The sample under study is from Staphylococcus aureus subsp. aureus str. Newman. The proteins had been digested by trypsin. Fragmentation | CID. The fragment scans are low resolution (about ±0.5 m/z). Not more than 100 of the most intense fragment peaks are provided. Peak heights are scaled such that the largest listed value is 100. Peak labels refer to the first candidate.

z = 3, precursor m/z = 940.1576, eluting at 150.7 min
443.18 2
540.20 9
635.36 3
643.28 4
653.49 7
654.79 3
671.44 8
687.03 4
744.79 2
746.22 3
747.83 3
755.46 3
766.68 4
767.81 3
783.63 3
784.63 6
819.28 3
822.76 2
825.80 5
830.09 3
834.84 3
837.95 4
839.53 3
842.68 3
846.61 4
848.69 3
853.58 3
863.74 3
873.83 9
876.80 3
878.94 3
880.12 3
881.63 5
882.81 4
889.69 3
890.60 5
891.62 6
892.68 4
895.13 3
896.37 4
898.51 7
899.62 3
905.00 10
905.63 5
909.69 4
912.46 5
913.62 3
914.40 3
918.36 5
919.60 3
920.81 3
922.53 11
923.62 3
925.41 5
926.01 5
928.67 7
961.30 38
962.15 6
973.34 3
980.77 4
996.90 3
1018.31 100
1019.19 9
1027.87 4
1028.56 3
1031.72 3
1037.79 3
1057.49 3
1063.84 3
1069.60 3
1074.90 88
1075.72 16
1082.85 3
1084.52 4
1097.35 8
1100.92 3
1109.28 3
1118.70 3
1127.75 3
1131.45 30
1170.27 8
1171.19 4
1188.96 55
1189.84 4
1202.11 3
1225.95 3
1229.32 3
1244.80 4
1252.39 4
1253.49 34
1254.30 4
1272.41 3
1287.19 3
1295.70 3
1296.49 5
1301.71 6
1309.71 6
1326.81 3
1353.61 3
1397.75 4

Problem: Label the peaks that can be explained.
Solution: 890.60 y8, 1326.81 y12, 1397.75 y13 +A, 961.30 y18²⁺, 1018.31 y19²⁺ +N, 1074.90 y20²⁺ +I, 1131.45 y21²⁺ +L, 1188.96 y22²⁺ +D, 1253.49 y23²⁺ +E, 873.83 y24³⁺ +L, 671.44 b6, 784.63 b7 +I, 898.51 b8 +N, 540.20 b5-H2O, 899.62 b8+i

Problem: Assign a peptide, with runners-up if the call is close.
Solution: LSLEDLINPAIELAIEGHAANWATEK
P(correct): 0.99